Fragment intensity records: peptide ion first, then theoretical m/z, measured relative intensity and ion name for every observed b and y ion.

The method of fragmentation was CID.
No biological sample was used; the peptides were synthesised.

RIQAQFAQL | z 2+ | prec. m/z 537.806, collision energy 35
• 260.160: I = 13 "y2"
• 331.198: I = 6 "y3"
• 372.711: I = 9 "b6++"
• 398.251: I = 8 "b3"
• 408.230: I = 62 "b7++"
• 469.288: I = 6 "b4"
• 472.259: I = 100 "b8++"
• 478.266: I = 15 "y4"
• 597.347: I = 29 "b5"
• 606.325: I = 3 "y5"
• 677.362: I = 4 "y6"
• 744.415: I = 25 "b6"
• 815.452: I = 35 "b7"
• 943.511: I = 6 "b8"

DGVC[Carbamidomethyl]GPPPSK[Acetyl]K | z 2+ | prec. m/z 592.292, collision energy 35
• 272.124: I = 14 "b3"
• 299.682: I = 2 "y5++"
• 317.218: I = 8 "y2"
• 348.208: I = 7 "y6++"
• 404.250: I = 8 "y3"
• 432.155: I = 21 "b4"
• 456.734: I = 100 "y8++"
• 489.176: I = 22 "b5"
• 501.303: I = 11 "y4"
• 506.268: I = 12 "y9++"
• 519.240: I = 1 "b10++"
• 534.779: I = 6 "y10++"
• 586.229: I = 2 "b6"
• 598.356: I = 10 "y5"
• 683.282: I = 5 "b7"
• 695.409: I = 70 "y6"
• 752.430: I = 87 "y7"
• 780.334: I = 2 "b8"
• 867.367: I = 5 "b9"
• 912.461: I = 37 "y8"
• 1037.472: I = 15 "b10"

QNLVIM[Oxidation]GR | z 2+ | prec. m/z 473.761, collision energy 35
• 232.140: I = 15 "y2"
• 243.109: I = 7 "b2"
• 352.710: I = 4 "y6++"
• 356.193: I = 10 "b3"
• 379.176: I = 40 "y3"
• 409.731: I = 21 "y7++"
• 455.261: I = 12 "b4"
• 492.260: I = 100 "y4"
• 568.345: I = 1 "b5"
• 591.328: I = 32 "y5"
• 704.412: I = 13 "y6"
• 715.381: I = 2 "b6"

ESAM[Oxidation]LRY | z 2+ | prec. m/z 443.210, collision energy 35
• 182.081: I = 48 "y1"
• 299.655: I = 6 "y4++"
• 335.173: I = 21 "y5++"
• 338.182: I = 79 "y2"
• 352.673: I = 12 "b6++"
• 435.154: I = 100 "b4"
• 451.266: I = 70 "y3"
• 598.302: I = 12 "y4"
• 669.339: I = 9 "y5"
• 704.340: I = 15 "b6"

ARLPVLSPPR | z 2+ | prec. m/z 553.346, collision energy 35
• 175.119: I = 16 "y1"
• 228.146: I = 37 "b2"
• 269.179: I = 1 "b5++"
• 272.172: I = 6 "y2"
• 334.708: I = 3 "y6++"
• 341.230: I = 17 "b3"
• 369.224: I = 38 "y3"
• 383.235: I = 14 "y7++"
• 417.763: I = 8 "b8++"
• 438.282: I = 6 "b4"
• 439.777: I = 19 "y8++"
• 456.257: I = 28 "y4"
• 466.290: I = 6 "b9++"
• 517.827: I = 10 "y9++"
• 537.351: I = 21 "b5"
• 569.341: I = 35 "y5"
• 650.435: I = 27 "b6"
• 668.409: I = 17 "y6"
• 737.467: I = 61 "b7"
• 765.462: I = 100 "y7"
• 834.520: I = 3 "b8"
• 878.546: I = 68 "y8"
• 931.572: I = 14 "b9"